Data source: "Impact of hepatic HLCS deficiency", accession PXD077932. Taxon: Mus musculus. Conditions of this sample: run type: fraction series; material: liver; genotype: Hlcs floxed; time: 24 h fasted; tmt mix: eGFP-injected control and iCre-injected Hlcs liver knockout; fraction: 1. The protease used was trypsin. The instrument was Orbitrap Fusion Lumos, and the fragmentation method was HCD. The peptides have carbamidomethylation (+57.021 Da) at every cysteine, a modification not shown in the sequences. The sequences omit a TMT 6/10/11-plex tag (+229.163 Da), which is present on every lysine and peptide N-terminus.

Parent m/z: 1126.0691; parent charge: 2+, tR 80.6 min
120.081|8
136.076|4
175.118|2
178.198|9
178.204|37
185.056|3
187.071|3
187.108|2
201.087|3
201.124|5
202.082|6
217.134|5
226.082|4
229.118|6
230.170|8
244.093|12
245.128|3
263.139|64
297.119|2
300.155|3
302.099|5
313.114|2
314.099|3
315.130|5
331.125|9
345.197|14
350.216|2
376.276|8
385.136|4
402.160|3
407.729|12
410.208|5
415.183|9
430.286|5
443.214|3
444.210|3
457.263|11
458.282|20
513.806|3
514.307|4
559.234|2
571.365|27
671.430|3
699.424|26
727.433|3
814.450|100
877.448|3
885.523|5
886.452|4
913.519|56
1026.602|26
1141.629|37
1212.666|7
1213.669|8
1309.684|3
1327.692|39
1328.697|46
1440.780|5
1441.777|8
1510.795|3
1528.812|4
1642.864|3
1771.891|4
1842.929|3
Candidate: DILQDVLDADLSNEAFPF
Confidence: firm
Other possibilities: n/a
Molecular formula: C99[13C]4H156N21[15N]O34 | Error: -1.0 ppm | Protein: Sarcosine dehydrogenase, mitochondrial (Sardh, Q99LB7) | Position in protein: 693-710 | Protein's organism: Mus musculus | Precursor neutral mass: 2250.124 Da | Termini: one end was not made by the enzyme
Peak labels:
- b5, 814.450
- y2, 263.139
- b6, 913.519
- b10 isotope, 1328.697
- b10, 1327.692
- b8, 1141.629
- b3, 571.365
- b7, 1026.602
- b4, 699.424
- b2, 458.282
- b1, 345.197
- int QD, 244.093
- int SNE, 331.125
- int LDAD, 415.183
- b9 isotope, 1213.669
- b11 isotope, 1441.777
- imm(F), 120.081
- intact tag, 230.170
- b9, 1212.666
- int SN, 202.082
- int LD, 229.118
- int NEA, 315.130
- y3, 410.208
- a6, 885.523
- b11, 1440.780
- a2, 430.286
- int DAD, 302.099
- int LS, 201.124
- int DA, 187.071
- int EA, 201.087
- int LDA, 300.155
- b10-H2O, 1309.684
- int DVLD, 443.214
- y2-H2O, 245.128
- int LSNE, 444.210
- a4, 671.430
- int SNEA, 402.160
- b12-NH3, 1510.795
- int SNE-H2O, 313.114
- int NEA-H2O, 297.119